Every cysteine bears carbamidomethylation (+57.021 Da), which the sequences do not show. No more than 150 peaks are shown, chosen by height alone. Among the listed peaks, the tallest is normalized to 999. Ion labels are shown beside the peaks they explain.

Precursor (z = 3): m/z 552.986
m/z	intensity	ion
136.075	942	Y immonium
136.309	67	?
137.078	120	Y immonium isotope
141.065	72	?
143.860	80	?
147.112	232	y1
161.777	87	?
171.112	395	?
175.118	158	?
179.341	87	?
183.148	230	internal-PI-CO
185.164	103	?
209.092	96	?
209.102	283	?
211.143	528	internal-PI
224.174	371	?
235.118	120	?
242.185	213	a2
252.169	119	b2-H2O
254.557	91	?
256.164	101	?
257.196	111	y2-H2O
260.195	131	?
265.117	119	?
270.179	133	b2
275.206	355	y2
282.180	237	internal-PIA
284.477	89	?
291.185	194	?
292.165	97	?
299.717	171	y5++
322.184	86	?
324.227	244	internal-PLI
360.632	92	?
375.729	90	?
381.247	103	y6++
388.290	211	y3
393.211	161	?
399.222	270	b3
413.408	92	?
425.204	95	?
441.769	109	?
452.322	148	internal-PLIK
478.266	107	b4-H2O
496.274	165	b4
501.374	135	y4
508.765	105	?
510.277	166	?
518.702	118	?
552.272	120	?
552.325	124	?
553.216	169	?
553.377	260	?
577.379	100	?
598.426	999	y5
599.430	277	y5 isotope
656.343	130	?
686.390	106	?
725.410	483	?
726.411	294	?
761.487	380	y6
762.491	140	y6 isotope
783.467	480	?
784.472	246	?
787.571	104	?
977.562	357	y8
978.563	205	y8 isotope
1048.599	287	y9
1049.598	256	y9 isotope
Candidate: [+42.0106]-VKEPIASEYPLIKK - fairly high, 90%
Modifications: acetylation on the N-terminus
Elemental formula: C78H129N17O22
Cleavages seen: 11 of 13
Protein match: Alanine dehydrogenase (Fjoh_0022, A5FP13)
Protein positions: 74-87
Taxon: Flavobacterium johnsoniae
Precursor neutral mass: 1655.936 Da

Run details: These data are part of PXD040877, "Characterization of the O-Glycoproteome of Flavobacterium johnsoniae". Sample organism: Flavobacterium johnsoniae UW101. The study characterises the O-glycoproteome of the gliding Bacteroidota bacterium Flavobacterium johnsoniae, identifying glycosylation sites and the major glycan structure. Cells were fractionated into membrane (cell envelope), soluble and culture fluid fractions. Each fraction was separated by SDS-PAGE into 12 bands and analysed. The sample: strain: UW101; material: soluble fraction; extract: SDS-PAGE gel bands, trypsin digest. The proteins underwent trypsin digestion. Run on Orbitrap Fusion Lumos.